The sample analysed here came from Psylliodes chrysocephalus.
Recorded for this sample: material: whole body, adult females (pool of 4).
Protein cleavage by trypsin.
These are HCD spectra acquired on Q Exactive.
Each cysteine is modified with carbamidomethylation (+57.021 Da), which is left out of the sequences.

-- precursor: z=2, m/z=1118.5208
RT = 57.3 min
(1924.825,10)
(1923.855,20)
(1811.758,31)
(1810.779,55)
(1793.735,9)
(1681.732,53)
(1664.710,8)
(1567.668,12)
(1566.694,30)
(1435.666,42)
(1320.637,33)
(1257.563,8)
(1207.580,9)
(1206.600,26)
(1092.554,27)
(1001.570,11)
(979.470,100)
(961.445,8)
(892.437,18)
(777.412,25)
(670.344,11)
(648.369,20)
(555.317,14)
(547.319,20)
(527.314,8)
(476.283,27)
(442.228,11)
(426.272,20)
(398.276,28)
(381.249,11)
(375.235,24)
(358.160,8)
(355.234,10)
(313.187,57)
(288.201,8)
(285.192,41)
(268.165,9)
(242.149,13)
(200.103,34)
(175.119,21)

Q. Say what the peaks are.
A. 175.119 y1 +R, 288.201 y2 +I, 375.235 y3 +S, 476.283 y4 +T, 547.319 y5 +A, 648.369 y6 +T, 777.412 y7 +E, 892.437 y8 +D, 979.470 y9 +S, 1092.554 y10 +I, 1206.600 y11 +N, 1320.637 y12 +N, 1435.666 y13 +D, 1566.694 y14 +M, 1681.732 y15 +D, 1810.779 y16 +E, 1923.855 y17 +L, 200.103 b3 +AGA, 313.187 b4 +L, 426.272 b5 +L, 555.317 b6 +E, 670.344 b7 +D, 1664.710 y15-NH3, 1793.735 y16-NH3, 285.192 a4, 398.276 a5, 242.149 int GAL, 355.234 int GALL, 358.160 int LED

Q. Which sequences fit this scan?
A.
1) AGALLEDMDNNISDETATSIR: 0.99

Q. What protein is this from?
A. Uncharacterized protein (PSYICH_LOCUS12260, A0A9P0GKL5), residues 114 to 134.

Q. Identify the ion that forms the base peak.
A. You are looking at y9 at m/z 979.470, which corresponds to the last 9 residues (SDETATSIR), charge 1+.